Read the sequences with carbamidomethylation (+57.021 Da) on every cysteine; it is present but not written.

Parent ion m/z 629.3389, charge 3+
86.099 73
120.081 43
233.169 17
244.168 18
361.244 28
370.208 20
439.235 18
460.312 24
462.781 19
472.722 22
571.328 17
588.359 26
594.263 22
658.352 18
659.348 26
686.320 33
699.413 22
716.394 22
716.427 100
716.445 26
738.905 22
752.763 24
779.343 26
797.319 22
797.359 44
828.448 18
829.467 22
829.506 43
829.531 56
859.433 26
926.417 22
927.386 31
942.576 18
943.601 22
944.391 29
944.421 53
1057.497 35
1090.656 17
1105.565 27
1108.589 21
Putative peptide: GPSGQGQGQFLIQQVTLK (prob. 0.90)
Formula: C83H136N24O26
Monoisotopic mass: 1885.0058 Da
Precursor error: -5.8 ppm
Intensity explained: 50%
Cleavages seen: 6 of 17
Protein match: Mannosyl-oligosaccharide glucosidase (MOGS, Q13724)
Residues: 310-327
Protein's organism: Homo sapiens
Observed mass: 1884.995 Da
Order not shown by the fragments: G1-Q9, T16-K18
Explained peaks: y3 +TLK = 361.244 | y4 +V = 460.312 | y6 +QQ = 716.427 | y7 +I = 829.506 | b9 = 797.359 | b10 +F = 944.421 | b11 +L = 1057.497 | y6-NH3 = 699.413 | b7-H2O = 594.263 | b9-H2O = 779.343 | b10-H2O = 926.417 | b10-NH3 = 927.386 | IQQ internal = 370.208 | Imm-L/I = 86.099 | Imm-F = 120.081

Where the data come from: The sample comes from Homo sapiens. Recorded for this sample: material: induced pluripotent stem cells; strain: 32R1-P32. Proteolytic enzyme: trypsin. The mass spectrometer used for acquisition was TripleTOF 5600.